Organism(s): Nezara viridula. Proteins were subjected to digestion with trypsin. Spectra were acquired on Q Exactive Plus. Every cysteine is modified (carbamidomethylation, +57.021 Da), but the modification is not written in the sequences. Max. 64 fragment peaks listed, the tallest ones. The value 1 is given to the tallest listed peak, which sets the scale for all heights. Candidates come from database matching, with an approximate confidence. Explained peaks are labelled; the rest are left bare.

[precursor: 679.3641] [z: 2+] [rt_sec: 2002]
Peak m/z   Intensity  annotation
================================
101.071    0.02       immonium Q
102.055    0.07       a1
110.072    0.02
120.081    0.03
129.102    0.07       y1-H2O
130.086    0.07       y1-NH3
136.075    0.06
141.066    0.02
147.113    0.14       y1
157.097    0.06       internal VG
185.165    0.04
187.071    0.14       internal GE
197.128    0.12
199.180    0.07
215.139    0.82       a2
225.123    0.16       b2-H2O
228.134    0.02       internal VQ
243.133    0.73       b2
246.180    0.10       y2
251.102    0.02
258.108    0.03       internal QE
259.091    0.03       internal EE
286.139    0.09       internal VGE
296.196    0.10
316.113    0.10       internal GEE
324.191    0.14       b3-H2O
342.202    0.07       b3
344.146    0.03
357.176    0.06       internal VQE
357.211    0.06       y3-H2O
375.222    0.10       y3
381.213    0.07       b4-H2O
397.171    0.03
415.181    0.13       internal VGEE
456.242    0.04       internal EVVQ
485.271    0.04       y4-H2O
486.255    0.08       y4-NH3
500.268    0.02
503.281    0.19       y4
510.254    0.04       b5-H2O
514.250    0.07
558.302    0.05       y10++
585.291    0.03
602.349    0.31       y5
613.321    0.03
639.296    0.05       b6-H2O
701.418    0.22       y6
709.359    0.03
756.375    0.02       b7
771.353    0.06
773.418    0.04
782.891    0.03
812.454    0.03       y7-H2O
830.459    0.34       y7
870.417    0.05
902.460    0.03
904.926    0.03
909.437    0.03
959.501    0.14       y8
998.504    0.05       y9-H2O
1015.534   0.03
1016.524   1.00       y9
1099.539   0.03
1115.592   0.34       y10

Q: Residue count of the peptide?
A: 12 residues long.

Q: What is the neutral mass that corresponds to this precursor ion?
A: 1356.714 Da, which is the difference m/z − 1.00728 multiplied by 2.

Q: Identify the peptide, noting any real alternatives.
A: ELVGEEVVQEVK, 0.99

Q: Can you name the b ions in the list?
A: b2, b3 and b7.

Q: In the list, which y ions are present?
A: y1, y2, y3, y4, y5, y6, y7, y8, y9 and y10.